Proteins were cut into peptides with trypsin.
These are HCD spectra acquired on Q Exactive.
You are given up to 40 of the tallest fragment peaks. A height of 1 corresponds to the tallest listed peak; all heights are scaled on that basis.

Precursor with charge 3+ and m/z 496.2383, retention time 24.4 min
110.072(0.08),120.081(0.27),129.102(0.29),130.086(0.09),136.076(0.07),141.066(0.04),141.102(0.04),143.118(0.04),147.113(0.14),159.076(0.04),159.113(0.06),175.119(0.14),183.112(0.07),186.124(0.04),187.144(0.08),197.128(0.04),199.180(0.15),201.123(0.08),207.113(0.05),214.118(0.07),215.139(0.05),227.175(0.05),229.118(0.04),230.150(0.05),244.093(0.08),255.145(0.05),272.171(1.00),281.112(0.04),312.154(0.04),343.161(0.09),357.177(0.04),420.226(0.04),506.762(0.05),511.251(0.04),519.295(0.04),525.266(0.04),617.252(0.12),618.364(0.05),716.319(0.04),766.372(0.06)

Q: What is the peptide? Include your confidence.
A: VNEISVEVDDDPR 0.99

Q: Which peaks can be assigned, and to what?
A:
y1+ +R: 175.119
y2+ +P: 272.171
y5+ +DDD: 617.252
y6+ +V: 716.319
b2+ +VN: 214.118
b3+ +E: 343.161
y2-NH3+: 255.145
b5-H2O+: 525.266
a2+: 186.124
internal IS-H2O: 183.112
internal IS: 201.123
internal VE: 229.118
internal NE: 244.093
internal NEI: 357.177